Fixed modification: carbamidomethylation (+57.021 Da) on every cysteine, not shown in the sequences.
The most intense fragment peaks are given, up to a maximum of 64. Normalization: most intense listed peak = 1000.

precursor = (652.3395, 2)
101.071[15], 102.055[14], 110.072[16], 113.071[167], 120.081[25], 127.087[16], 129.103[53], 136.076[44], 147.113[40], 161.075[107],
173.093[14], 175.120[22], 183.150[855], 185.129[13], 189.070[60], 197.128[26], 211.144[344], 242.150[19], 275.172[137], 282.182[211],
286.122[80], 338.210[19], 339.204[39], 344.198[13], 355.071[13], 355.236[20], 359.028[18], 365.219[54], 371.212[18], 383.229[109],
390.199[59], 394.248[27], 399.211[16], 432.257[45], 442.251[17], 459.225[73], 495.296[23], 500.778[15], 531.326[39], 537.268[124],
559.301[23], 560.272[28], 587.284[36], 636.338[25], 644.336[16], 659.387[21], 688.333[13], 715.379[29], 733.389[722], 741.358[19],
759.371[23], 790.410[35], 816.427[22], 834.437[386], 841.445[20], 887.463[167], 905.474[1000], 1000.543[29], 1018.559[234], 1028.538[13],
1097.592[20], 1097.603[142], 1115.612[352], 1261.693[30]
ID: GMPIATPVFDGAK
Reliability: 99%
Modified residues: none
Molecular formula: C59H94N14O17S
Bond coverage: 10 of 12
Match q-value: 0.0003
Observed mass: 1302.664 Da
Stretches of unproven order: G1-M2, G11-A12
Annotation: 147.11 is y1 | 275.17 is y3 | 390.20 is y4 | 537.27 is y5 | 636.34 is y6 | 733.39 is y7 | 834.44 is y8 | 905.47 is y9 | 1018.56 is y10 | 1115.61 is y11 | 189.07 is b2 | 286.12 is b3 | 399.21 is b4 | 129.10 is y1-H2O | 715.38 is y7-H2O | 816.43 is y8-H2O | 887.46 is y9-H2O | 1000.54 is y10-H2O | 500.78 is y10-H2O(2+) | 1097.60 is y11-H2O | 161.08 is a2 | 371.21 is a4 | 173.09 is internal AT | 183.15 is internal PI-CO | 185.13 is internal IA | 197.13 is internal PV | 211.14 is internal PI | 282.18 is internal PIA | 344.20 is internal PVF | 383.23 is internal PIAT | 459.23 is internal PVFD | 587.28 is internal PVFDGA | 120.08 is immonium F

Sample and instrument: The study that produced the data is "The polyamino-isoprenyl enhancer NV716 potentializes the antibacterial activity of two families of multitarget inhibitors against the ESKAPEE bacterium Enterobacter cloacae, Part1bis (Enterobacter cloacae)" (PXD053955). The sample material stems from Enterobacter cloacae. Sample details: strain: ATCC 23355; material: cell lysate; extract: streptavidin enrichment of click-labelled proteins. Peptides were produced with trypsin as the protease. Run on Q Exactive Plus. The software merged each recognised isotope cluster into one peak at charge 1.